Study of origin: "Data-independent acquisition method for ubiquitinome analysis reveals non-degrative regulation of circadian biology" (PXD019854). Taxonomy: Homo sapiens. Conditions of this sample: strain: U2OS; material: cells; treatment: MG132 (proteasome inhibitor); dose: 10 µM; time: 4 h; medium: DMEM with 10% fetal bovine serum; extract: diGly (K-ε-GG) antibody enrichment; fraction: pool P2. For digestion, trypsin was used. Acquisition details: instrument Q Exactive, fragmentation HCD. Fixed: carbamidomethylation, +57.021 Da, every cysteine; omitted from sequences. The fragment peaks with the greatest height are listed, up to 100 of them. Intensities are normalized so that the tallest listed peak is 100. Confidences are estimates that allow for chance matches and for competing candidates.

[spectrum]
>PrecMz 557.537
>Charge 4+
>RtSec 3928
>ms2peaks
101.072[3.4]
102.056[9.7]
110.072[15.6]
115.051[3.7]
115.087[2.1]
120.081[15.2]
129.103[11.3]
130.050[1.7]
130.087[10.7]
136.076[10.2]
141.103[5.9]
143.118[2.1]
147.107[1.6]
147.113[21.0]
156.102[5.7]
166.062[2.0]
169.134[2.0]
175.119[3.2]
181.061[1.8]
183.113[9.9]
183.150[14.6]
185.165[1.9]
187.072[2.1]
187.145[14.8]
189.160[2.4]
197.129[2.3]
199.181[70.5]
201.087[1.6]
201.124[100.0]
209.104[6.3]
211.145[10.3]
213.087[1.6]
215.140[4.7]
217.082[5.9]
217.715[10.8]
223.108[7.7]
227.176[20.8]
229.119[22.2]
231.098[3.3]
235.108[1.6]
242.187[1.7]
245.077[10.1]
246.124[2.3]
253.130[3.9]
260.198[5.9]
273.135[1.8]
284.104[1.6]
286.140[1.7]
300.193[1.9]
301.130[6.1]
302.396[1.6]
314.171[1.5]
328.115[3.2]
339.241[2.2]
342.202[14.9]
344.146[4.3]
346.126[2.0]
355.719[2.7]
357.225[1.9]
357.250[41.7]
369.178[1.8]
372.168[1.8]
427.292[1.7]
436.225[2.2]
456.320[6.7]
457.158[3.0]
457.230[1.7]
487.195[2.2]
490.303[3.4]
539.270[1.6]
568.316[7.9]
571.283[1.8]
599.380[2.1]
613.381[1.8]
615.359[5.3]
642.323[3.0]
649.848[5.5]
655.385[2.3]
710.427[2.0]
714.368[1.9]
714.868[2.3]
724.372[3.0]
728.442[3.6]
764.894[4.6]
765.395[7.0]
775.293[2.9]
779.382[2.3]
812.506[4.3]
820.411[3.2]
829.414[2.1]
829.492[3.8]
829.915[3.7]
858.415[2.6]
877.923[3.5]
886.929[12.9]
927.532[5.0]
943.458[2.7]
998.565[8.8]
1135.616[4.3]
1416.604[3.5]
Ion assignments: E immonium = 102.056, H immonium = 110.072, internal GG = 115.051, y1-H2O = 129.103, y1-NH3 = 130.087, Y immonium = 136.076, y1 = 147.113, internal VP-CO = 169.134, internal PI-CO = 183.150, internal VP = 197.129, a2 = 199.181, internal LD-CO = 201.124, internal HA = 209.104, internal PI = 211.145, internal ET-H2O = 213.087, internal DE-CO = 217.082, b2 = 227.176, internal LD = 229.119, internal ET = 231.098, y2-H2O = 242.187, internal DE = 245.077, y2 = 260.198, internal YH-CO = 273.135, internal YH = 301.130, internal DET-H2O = 328.115, y3-H2O = 339.241, b3 = 342.202, internal DID = 344.146, internal DET = 346.126, y3 = 357.250, internal YHA = 372.168, y4 = 456.320, internal LDID = 457.230, internal YHAD = 487.195, y10++ = 568.316, y11++ = 649.848, y12++ = 714.368, y12++ isotope = 714.868, y13++ = 764.894, y13++ isotope = 765.395, y7 = 812.506, y14-H2O++ = 820.411, y14++ = 829.414, y14++ isotope = 829.915, y15-H2O++ = 877.923, y15++ = 886.929, y8 = 927.532, y9 = 998.565, y10 = 1135.616
Best match: LLDIDETEYHADGGK[GG]VPIK
How sure: very high, 99%
PTMs: a diglycine remnant of ubiquitin on K15
Bond coverage: 15 of 18
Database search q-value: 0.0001
Source protein: Receptor tyrosine-protein kinase erbB-2 (ERBB2, P04626)
Order taken from the database: G13-K15
Probable second peptide in the scan: ADVTINLNVR, 2+, precursor 557.81. Ions: y1 = 175.119, b2 = 187.072, b3 = 286.140, y5 = 615.359, y6 = 728.442, y7 = 829.492